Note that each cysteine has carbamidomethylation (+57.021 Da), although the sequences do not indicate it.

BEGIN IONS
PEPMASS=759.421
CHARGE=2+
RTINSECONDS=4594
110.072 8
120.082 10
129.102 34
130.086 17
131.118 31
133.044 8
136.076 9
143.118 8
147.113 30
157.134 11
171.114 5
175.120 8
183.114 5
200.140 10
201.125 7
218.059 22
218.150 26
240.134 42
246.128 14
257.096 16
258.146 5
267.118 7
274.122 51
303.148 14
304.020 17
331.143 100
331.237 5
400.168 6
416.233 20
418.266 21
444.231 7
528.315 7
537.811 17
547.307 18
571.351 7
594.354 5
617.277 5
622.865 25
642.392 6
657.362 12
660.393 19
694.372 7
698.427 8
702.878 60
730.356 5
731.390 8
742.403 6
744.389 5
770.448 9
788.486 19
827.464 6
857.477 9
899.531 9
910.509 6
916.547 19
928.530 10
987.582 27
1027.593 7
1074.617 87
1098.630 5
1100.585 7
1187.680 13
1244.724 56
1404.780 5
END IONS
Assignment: ICGISAQKIESLAK
Confidence: almost certain, 99%
PTMs: only the fixed ones; Explained intensity: 75%; Observed mass: 1516.827 Da; Residues whose order the peaks leave open: none
Peaks accounted for: y1-H2O = 129.102, y1-NH3 = 130.086, imm C(cam) = 133.044, internal-GI-CO = 143.118, y1 = 147.113, internal-GI = 171.114, y2-H2O = 200.140, y2-NH3 = 201.125, internal-CG = 218.059, y2 = 218.150, internal-GIS-H2O = 240.134, a2 = 246.128, internal-GIS = 258.146, b2 = 274.122, a3 = 303.148, b3 = 331.143, y3 = 331.237, a4 = 416.233, y4 = 418.266, b4 = 444.231, y10++ = 537.811, y5 = 547.307, y11++ = 594.354, y12++ = 622.865, y6 = 660.393, y13-NH3++ = 694.372, y13++ = 702.878, b7 = 730.356, y7 = 788.486, y8 = 916.547, y9 = 987.582, y10 = 1074.617, b10 = 1100.585, y12 = 1244.724

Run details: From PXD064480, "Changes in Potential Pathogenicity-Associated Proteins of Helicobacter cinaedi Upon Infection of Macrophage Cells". Sample: Helicobacter cinaedi CCUG 18818 = ATCC BAA-847. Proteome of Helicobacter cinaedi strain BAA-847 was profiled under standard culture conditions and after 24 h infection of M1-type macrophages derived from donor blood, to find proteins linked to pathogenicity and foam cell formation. Digestion was done with trypsin. The instrument used was Q Exactive HF.